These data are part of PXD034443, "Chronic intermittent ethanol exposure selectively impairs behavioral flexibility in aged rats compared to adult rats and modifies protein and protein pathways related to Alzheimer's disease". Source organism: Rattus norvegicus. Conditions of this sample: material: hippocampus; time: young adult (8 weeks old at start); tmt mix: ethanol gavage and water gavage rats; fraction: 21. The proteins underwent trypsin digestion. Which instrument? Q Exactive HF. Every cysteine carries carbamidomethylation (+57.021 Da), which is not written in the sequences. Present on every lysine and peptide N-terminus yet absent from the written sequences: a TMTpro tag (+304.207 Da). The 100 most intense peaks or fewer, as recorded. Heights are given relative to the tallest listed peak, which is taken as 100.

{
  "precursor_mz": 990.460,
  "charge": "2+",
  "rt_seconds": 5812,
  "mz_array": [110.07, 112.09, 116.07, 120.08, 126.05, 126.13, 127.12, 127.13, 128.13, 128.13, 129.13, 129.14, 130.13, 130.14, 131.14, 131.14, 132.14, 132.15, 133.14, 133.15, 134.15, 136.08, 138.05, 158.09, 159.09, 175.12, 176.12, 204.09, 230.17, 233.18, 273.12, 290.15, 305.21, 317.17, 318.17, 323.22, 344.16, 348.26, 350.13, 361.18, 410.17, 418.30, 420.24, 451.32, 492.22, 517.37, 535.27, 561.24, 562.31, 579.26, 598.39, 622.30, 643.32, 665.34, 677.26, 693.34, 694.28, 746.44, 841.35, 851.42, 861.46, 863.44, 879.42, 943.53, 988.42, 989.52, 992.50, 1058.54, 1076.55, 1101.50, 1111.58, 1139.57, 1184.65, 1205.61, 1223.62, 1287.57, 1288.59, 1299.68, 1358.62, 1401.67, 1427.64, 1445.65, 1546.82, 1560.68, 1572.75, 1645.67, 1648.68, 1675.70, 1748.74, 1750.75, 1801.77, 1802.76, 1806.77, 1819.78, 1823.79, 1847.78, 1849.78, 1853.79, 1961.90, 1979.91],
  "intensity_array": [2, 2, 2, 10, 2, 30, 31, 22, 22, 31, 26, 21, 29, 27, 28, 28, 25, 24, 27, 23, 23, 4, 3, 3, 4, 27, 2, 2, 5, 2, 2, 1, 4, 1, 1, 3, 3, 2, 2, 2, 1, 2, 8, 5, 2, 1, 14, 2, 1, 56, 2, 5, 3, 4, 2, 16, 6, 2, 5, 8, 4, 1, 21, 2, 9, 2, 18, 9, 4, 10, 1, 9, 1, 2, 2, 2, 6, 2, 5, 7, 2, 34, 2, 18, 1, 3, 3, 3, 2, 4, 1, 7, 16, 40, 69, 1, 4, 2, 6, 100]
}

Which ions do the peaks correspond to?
[(112.09, "immonium R-NH3"), (120.08, "immonium F"), (126.13, "tag reporter"), (127.12, "tag reporter"), (127.13, "tag reporter"), (128.13, "tag reporter"), (128.13, "tag reporter"), (129.13, "tag reporter"), (129.14, "tag reporter"), (130.13, "tag reporter"), (130.14, "tag reporter"), (131.14, "tag reporter"), (131.14, "tag reporter"), (132.14, "tag reporter"), (132.15, "tag reporter"), (133.14, "tag reporter"), (133.15, "tag reporter"), (134.15, "tag reporter"), (158.09, "y1-NH3"), (159.09, "immonium W"), (175.12, "y1"), (176.12, "y1 13C"), (273.12, "y2-NH3"), (290.15, "y2"), (305.21, "tag ion"), (344.16, "y3-NH3"), (350.13, "FDS internal"), (361.18, "y3"), (410.17, "FFD internal"), (420.24, "b1"), (492.22, "y4"), (535.27, "b2"), (561.24, "y5-H2O"), (579.26, "y5"), (622.30, "b3"), (665.34, "a4"), (677.26, "y6-NH3"), (693.34, "b4"), (694.28, "y6"), (841.35, "y7"), (851.42, "a5"), (879.42, "b5"), (988.42, "y8"), (992.50, "b6"), (1101.50, "y9"), (1111.58, "a7"), (1139.57, "b7"), (1287.57, "y10"), (1358.62, "y11"), (1401.67, "b9"), (1427.64, "y12-H2O"), (1445.65, "y12"), (1560.68, "y13"), (1979.91, "parent")]

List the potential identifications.
DDSAWLFFDSMADR
Chance of being right: 0.99
Other contenders: none

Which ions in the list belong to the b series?
b1, b2, b3, b4, b5, b6, b7 and b9.

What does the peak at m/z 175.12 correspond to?
The ion observed at m/z 175.12 is y1. It represents the last residue (R), charge 1+.

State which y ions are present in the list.
y1, y2, y3, y4, y5, y6, y7, y8, y9, y10, y11, y12 and y13.